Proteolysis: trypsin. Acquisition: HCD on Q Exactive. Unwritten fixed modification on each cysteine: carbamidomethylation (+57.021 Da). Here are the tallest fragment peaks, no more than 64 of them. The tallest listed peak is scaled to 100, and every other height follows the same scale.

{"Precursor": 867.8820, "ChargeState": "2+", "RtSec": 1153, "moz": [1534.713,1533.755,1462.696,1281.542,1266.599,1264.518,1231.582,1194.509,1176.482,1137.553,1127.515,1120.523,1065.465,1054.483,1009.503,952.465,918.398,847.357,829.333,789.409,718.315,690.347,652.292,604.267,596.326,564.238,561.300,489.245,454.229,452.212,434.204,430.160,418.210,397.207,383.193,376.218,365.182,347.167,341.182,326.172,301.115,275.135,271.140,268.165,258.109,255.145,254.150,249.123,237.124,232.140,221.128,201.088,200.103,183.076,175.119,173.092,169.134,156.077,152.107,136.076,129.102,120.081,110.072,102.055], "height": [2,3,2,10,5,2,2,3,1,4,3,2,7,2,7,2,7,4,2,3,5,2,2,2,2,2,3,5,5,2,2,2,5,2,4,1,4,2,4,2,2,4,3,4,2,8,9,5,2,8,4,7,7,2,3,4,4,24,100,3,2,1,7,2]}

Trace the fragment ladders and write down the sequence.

The precursor sits at m/z 867.8820 with charge 2+, so the neutral mass is 1733.749 Da.

y series, read from the C-terminus, starting from water plus a proton (19.018):
y1 156.077: +137.059 = H
y2 255.145: +99.068 = V
y3 418.210: +163.065 = Y
y4 489.245: +71.035 = A
y5 604.267: +115.022 = D
y6 718.315: +114.048 = N
y7 847.357: +129.042 = E
y8 918.398: +71.041 = A
y9 1065.465: +147.067 = F
y10 1194.509: +129.044 = E
y11 1281.542: +87.033 = S
Gap between the last y ion and the whole peptide (MH+): 453.21 = an unresolved gap

In the b series, reading runs from the N-terminus and begins at a proton (1.007):
b2 201.088: +200.081 = a mass that would fit A + E
b3 258.109: +57.021 = G
b(n) 454.229: +196.120 = a mass that would fit P + V

That gives <gap 200.081>G<gap 196.120>SEFAENDAYVH; these steps do not settle the rest.

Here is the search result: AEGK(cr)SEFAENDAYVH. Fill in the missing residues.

AE weighs 200.080, for the gap of 200.081.
K(cr) weighs 196.121, for the gap of 196.120.
Calculated mass 1733.753 Da; observed 1733.749 Da.

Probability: 0.90
Fragment ions: 102.055 imm. E, 110.072 imm. H, 120.081 imm. F, 136.076 imm. Y, 156.077 y1+, 173.092 a2+, 183.076 b2-H2O+, 201.088 b2+, 255.145 y2+, 258.109 b3+, 301.115 int NDA, 341.182 int GK(cr)S, 365.182 int EGK(cr)-H2O, 383.193 int EGK(cr), 418.210 y3+, 430.160 int AEND, 454.229 b4+, 489.245 y4+, 604.267 y5+, 652.292 b6-H2O+, 718.315 y6+, 847.357 y7+, 918.398 y8+, 1065.465 y9+, 1194.509 y10+, 1264.518 y11-NH3+, 1281.542 y11+